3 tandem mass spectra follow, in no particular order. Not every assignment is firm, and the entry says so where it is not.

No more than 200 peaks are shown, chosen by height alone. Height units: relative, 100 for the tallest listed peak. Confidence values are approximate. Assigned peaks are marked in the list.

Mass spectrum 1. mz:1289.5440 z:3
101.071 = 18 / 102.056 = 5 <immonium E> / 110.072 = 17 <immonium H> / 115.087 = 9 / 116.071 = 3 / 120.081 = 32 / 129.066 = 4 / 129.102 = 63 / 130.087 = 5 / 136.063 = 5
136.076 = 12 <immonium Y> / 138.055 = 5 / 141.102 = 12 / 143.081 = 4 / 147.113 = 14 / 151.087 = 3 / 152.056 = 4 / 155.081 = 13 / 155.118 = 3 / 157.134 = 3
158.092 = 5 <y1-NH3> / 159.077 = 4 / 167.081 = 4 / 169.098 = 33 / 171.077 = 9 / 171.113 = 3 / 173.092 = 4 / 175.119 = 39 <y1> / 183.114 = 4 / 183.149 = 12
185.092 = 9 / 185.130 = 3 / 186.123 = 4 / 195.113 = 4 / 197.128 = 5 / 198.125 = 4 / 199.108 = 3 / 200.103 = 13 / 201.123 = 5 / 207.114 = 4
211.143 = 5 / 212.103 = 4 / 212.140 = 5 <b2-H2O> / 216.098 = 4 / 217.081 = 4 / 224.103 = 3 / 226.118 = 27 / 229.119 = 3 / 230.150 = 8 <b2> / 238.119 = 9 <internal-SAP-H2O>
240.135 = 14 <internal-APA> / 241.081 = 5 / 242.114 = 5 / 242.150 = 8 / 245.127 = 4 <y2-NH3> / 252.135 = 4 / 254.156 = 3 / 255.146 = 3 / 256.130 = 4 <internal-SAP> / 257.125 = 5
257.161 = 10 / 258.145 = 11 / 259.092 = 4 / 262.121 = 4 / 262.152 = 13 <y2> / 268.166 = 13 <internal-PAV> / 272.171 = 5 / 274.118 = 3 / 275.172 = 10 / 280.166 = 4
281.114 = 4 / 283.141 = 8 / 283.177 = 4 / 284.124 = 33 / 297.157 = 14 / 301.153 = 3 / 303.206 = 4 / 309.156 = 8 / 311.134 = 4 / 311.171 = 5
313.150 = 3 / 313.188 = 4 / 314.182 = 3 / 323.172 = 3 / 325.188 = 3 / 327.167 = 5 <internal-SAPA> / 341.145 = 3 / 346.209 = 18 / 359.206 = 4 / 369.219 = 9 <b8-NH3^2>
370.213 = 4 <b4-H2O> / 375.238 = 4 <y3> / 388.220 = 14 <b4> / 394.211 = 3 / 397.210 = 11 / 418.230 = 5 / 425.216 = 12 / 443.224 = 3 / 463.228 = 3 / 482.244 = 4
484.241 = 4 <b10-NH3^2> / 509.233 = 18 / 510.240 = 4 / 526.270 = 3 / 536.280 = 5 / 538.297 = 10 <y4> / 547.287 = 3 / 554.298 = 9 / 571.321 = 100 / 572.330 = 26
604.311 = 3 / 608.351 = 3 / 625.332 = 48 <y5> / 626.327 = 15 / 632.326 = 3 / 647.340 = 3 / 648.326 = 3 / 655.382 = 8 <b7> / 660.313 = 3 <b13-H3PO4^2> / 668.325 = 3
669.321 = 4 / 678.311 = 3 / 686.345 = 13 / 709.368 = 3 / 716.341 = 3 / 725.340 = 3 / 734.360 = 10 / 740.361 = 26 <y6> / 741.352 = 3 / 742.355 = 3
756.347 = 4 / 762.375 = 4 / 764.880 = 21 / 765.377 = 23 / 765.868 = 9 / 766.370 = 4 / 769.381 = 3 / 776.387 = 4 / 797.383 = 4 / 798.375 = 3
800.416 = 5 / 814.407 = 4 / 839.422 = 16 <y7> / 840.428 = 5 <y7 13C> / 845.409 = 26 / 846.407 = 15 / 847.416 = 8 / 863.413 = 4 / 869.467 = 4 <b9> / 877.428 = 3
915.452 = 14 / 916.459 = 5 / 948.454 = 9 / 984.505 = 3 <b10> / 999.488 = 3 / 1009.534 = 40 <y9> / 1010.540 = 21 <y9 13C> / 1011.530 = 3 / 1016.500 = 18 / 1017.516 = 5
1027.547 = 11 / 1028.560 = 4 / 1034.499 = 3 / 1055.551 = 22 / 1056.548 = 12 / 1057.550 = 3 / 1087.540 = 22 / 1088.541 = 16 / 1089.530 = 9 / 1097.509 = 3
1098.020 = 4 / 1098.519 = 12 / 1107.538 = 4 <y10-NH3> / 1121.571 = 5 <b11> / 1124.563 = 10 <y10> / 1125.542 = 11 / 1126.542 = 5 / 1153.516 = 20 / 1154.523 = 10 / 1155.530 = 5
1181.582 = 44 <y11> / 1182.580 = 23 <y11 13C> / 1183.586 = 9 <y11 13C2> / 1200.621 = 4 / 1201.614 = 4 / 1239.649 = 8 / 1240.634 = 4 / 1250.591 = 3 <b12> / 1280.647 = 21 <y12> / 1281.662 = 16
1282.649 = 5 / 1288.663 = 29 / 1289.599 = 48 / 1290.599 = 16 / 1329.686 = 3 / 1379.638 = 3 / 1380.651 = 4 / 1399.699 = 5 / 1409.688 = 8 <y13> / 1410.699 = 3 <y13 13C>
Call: KTSAPAVVDDHES(ph)EYEEDDEEEVGDGLVDSYISR selected as M+2, low, 45%; KTSAPAVVDDHESEY(ph)EEDDEEEVGDGLVDSYISR selected as M+2, low, 45%
The peaks do not settle the modification site.
Measured neutral mass: 3865.610 Da (M+2 peak)

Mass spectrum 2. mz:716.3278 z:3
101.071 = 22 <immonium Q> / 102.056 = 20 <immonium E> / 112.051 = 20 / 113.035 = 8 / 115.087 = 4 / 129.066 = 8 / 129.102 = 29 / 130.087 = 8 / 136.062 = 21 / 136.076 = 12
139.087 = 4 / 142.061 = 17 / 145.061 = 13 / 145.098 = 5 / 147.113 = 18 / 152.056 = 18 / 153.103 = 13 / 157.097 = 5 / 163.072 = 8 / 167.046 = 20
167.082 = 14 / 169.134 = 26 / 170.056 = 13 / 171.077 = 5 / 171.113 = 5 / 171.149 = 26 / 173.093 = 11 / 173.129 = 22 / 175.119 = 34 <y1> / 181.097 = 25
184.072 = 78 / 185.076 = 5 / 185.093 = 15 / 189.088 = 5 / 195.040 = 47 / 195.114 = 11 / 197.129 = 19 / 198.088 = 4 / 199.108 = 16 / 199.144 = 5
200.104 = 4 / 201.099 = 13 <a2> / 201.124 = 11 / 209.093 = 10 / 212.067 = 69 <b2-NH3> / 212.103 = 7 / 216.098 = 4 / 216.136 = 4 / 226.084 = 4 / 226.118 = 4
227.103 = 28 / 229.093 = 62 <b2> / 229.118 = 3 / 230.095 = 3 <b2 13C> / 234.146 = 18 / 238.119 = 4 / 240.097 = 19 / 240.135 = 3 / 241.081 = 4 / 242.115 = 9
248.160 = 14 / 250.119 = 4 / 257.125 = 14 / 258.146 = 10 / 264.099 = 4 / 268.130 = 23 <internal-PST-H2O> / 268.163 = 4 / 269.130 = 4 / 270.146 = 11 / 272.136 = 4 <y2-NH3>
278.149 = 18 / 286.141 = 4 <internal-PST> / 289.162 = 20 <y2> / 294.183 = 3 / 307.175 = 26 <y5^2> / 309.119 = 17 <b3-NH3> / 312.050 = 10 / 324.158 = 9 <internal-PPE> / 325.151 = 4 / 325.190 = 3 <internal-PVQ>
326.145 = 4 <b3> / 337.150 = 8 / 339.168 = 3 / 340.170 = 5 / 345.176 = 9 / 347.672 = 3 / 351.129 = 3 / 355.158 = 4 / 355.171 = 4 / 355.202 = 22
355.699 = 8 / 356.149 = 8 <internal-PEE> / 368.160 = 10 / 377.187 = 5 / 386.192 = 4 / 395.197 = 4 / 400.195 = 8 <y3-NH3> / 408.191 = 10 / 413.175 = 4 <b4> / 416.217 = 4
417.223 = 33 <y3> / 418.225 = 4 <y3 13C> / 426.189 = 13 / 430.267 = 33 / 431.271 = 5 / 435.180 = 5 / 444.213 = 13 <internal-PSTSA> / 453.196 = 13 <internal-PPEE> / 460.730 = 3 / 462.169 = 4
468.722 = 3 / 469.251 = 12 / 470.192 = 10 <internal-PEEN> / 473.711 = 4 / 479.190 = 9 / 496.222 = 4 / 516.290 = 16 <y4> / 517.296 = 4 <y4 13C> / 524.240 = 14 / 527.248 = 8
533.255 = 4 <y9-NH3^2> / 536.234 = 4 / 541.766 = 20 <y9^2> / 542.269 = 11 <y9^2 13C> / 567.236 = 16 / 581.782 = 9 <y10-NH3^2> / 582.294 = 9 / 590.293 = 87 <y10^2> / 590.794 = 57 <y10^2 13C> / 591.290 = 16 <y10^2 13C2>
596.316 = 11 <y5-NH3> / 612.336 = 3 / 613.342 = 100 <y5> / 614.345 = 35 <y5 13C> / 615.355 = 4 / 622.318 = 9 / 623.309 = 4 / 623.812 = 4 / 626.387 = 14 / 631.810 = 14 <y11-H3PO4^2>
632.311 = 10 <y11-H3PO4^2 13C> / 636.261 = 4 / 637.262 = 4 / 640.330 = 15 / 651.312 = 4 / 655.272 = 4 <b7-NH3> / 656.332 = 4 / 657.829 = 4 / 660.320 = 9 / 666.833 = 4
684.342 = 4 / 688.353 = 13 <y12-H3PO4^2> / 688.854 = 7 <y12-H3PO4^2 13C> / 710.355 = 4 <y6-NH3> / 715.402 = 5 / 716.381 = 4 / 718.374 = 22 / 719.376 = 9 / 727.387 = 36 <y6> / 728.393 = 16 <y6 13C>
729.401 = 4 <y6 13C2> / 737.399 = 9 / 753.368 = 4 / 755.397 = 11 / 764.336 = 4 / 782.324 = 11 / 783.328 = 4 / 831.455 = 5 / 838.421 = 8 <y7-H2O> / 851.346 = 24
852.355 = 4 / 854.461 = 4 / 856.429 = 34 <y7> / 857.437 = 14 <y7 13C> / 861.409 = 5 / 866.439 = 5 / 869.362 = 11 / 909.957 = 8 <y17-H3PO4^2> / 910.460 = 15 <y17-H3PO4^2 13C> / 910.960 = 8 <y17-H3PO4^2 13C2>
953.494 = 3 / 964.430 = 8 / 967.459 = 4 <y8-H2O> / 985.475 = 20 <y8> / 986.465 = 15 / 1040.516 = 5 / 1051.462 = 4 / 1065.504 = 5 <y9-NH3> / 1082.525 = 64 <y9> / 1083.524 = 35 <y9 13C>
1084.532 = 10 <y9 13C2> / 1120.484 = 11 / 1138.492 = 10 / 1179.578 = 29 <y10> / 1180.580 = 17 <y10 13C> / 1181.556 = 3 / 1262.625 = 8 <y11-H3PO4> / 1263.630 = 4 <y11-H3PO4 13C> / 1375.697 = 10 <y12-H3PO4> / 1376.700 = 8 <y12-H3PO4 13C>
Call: NNPSTSALT(ph)PPEENPVQNR selected as M+2, high, 98%
Intensity explained: 47%
Backbone bonds with an ion: 13 of 18
Measured neutral mass: 2145.962 Da (M+2 peak)

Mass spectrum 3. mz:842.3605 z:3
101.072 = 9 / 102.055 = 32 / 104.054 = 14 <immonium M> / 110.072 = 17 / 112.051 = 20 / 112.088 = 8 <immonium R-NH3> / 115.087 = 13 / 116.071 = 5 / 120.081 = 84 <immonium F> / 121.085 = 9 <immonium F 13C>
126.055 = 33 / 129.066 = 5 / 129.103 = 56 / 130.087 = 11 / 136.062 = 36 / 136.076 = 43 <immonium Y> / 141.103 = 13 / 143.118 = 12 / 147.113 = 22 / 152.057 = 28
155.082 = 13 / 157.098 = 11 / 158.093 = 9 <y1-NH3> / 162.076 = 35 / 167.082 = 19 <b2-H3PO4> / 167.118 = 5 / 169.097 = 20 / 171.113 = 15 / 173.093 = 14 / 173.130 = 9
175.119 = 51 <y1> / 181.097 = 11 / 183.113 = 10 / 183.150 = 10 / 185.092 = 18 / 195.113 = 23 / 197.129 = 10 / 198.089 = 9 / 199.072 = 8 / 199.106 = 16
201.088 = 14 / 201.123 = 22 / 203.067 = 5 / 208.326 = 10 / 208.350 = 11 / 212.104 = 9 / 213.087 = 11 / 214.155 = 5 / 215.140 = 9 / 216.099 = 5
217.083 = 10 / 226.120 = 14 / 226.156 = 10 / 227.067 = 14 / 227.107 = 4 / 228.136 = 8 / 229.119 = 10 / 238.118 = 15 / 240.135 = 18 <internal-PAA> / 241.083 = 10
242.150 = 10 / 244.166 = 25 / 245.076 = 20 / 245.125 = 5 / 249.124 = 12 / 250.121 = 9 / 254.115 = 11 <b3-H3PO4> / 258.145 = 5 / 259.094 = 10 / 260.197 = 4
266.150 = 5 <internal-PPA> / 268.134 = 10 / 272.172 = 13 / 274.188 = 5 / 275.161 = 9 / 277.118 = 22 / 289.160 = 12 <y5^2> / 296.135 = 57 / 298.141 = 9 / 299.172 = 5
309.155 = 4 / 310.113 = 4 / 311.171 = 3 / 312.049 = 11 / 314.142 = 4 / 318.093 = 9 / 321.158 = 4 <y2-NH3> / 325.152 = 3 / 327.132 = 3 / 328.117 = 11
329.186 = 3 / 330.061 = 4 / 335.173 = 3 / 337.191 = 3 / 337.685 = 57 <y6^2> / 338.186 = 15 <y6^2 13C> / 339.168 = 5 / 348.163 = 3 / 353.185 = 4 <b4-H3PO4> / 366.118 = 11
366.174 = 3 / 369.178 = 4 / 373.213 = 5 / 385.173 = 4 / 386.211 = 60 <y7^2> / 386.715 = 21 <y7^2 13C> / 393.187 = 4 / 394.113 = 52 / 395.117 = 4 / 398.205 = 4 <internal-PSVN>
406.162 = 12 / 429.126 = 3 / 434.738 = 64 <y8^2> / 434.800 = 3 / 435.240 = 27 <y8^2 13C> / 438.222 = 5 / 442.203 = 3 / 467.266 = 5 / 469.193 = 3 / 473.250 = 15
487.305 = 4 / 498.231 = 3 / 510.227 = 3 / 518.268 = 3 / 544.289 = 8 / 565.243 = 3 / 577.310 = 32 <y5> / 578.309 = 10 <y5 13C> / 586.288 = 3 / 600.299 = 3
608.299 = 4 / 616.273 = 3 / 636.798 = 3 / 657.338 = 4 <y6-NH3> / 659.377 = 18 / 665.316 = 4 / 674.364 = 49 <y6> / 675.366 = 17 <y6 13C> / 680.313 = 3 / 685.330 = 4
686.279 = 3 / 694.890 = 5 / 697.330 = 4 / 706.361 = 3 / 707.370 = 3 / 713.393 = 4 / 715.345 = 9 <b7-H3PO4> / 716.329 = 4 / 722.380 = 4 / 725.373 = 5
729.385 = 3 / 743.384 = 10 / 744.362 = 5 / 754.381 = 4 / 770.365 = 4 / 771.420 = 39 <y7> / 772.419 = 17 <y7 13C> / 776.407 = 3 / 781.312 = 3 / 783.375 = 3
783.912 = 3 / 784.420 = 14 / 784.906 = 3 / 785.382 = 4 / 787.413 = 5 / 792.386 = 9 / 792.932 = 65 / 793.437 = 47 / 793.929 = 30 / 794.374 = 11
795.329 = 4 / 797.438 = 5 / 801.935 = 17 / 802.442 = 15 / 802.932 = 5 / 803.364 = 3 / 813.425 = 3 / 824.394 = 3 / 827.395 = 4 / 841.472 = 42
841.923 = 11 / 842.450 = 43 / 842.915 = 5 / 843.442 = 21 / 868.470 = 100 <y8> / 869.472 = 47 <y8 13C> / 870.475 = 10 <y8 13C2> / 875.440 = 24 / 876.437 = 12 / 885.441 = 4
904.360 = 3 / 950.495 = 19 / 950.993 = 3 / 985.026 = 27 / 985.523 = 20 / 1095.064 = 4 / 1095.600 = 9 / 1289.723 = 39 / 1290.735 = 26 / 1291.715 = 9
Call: S(ph)PSVNTFSTVS(ph)SGGGMPPPPAAYR selected as M+1, very low, 15%; S(ph)PSVNTFSTVSS(ph)GGGMPPPPAAYR selected as M+1, very low, 10%; SPS(ph)VNTFSTVS(ph)SGGGMPPPPAAYR selected as M+1, very low, 5%; S(ph)PSVNTFST(ph)VSSGGGMPPPPAAYR selected as M+1, very low, 5%; other, medium, 65%
The peaks do not settle the modification site.
Measured neutral mass: 2524.060 Da (M+1 peak)

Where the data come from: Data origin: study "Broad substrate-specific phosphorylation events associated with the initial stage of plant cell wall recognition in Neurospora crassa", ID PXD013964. Taxonomy: Neurospora crassa. Experimental condition: strain: FGSC 2489; genotype: wild type; medium: Vogel's salts, pre-grown on 2% sucrose; treatment: D-glucose; dose: 2 mM; time: 2 minute; extract: IMAC phosphopeptide enrichment. Cleaved with trypsin. Acquisition instrument: Q Exactive.